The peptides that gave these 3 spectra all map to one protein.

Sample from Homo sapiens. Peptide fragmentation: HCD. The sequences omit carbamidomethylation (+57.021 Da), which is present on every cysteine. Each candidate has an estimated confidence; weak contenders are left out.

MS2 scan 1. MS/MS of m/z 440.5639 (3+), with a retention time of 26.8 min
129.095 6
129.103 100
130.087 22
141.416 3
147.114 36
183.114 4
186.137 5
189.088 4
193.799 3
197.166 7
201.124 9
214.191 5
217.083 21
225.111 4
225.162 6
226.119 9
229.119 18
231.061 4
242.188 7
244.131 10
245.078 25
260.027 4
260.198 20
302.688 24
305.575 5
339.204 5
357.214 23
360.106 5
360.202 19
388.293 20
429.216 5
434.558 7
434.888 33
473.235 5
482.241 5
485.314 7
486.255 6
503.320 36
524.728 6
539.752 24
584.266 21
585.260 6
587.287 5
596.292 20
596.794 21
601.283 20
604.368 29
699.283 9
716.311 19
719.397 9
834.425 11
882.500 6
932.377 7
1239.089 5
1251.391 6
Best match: KLDEDDTDKLK [very high, 99%]
Explained peaks: y(1)-H2O = 129.103; y(1)-NH3 = 130.087; y(1) = 147.114; y(3)-NH3^2 = 186.137; int(DT-CO) = 189.088; int(LD-CO) = 201.124; a(2) = 214.191; int(DT) = 217.083; b(2)-NH3 = 225.162; int(LD) = 229.119; int(DD) = 231.061; b(2) = 242.188; int(DK) = 244.131; int(DE) = 245.078; y(2) = 260.198; y(5)^2 = 302.688; b(3)-H2O = 339.204; b(3) = 357.214; int(DED) = 360.106; y(6)^2 = 360.202; y(3) = 388.293; precursor-H2O^3 = 434.558; precursor-NH3^3 = 434.888; y(8)-H2O^2 = 473.235; y(8)^2 = 482.241; y(4)-H2O = 485.314; b(4) = 486.255; y(4) = 503.320; y(9)^2 = 539.752; b(10)^2 = 587.287; y(10)^2 = 596.292; y(10)^2 iso1 = 596.794; b(5) = 601.283; y(5) = 604.368; b(6)-NH3 = 699.283; b(6) = 716.311; y(6) = 719.397; y(7) = 834.425; b(8) = 932.377

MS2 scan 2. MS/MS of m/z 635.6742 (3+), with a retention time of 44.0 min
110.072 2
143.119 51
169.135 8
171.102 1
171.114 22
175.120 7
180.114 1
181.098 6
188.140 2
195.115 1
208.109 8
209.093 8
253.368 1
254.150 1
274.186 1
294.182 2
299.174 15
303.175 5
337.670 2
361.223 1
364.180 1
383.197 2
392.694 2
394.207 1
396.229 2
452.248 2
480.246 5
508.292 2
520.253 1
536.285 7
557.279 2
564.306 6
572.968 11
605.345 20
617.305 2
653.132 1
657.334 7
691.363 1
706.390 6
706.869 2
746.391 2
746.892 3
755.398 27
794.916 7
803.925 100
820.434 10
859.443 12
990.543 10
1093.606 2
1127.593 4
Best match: GIQPPVGEHGLNTPFSVR [very high, 99%]
Explained peaks: immonium H = 110.072; a(2) = 143.119; b(2) = 171.114; y(1) = 175.120; int(PP) = 195.115; int(PVG) = 254.150; y(2) = 274.186; int(PPV) = 294.182; b(3) = 299.174; y(5)^2 = 303.175; y(3) = 361.223; int(PVGE) = 383.197; b(4) = 396.229; int(PPVGE) = 480.246; y(4) = 508.292; int(PVGEH) = 520.253; y(15)^3 = 536.285; y(10)^2 = 564.306; y(5) = 605.345; int(PPVGEH) = 617.305; y(12)^2 = 657.334; y(6) = 706.390; y(13)^2 = 706.869; y(14)-H2O^2 = 746.391; y(14)-NH3^2 = 746.892; y(14)^2 = 755.398; y(15)-H2O^2 = 794.916; y(15)^2 = 803.925; y(7) = 820.434; y(16)-NH3^2 = 859.443; y(9) = 990.543; y(10) = 1127.593

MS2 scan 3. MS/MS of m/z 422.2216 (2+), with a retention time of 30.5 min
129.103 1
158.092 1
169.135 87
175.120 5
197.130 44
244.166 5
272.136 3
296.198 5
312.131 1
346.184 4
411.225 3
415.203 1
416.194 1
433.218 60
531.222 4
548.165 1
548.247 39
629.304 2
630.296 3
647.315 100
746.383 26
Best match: PVVDSGNR [very high, 99%]
Explained peaks: y(1)-NH3 = 158.092; a(2) = 169.135; y(1) = 175.120; b(2) = 197.130; y(2)-NH3 = 272.136; b(3) = 296.198; y(3) = 346.184; b(4) = 411.225; y(4)-H2O = 415.203; y(4)-NH3 = 416.194; y(4) = 433.218; y(5)-NH3 = 531.222; y(5) = 548.247; y(6)-H2O = 629.304; y(6)-NH3 = 630.296; y(6) = 647.315; y(7) = 746.383

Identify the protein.
PDCD10 and GCKIII kinases-associated protein 1 (PGCKA1, Q8IY42).

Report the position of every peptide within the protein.
KLDEDDTDKLK (32-42), GIQPPVGEHGLNTPFSVR (219-236), PVVDSGNR (265-272).

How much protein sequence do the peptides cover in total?
12% (37 of 314 residues).